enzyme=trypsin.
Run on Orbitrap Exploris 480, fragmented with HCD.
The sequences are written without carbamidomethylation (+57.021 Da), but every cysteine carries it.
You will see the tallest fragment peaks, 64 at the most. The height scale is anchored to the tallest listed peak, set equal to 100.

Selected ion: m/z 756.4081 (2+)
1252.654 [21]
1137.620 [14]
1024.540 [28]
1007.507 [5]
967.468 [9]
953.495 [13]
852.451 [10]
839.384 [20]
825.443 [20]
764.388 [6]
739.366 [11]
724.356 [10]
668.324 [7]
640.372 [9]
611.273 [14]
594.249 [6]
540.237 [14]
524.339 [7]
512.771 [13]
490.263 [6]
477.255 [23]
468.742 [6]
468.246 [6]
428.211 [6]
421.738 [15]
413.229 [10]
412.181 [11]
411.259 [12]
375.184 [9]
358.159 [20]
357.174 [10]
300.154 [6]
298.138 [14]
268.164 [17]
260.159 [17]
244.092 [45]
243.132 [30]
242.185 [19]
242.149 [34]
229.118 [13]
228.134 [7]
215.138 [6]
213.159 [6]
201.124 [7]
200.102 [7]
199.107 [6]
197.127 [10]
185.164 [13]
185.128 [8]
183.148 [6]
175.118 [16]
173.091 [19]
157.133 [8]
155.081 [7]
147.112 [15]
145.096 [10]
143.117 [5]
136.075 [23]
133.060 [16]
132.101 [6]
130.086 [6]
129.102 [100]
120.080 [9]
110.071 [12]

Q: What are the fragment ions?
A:
y1	132.101
y2	260.159
y3	375.184
b2	173.091
b6	640.372
b8	825.443
b8++	413.229
b9	953.495
b9++	477.255
b10	1024.540
b10++	512.771
b11	1137.620
b12	1252.654
y2-H2O	242.149
y2-NH3	243.132
y3-H2O	357.174
y3-NH3	358.159
b2-H2O	155.081
b3-H2O	268.164
b9-H2O++	468.246
b9-NH3++	468.742
b10-NH3	1007.507
a2	145.096
internal ALD	300.154
internal PEGQ	412.181
internal QALD	428.211
internal PEGQQ	540.237
internal PEGQQA	611.273

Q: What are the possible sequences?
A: {"ATLKPEGQQALDQL": "99%"}

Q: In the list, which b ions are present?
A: b2, b6, b8, b9, b10, b11 and b12.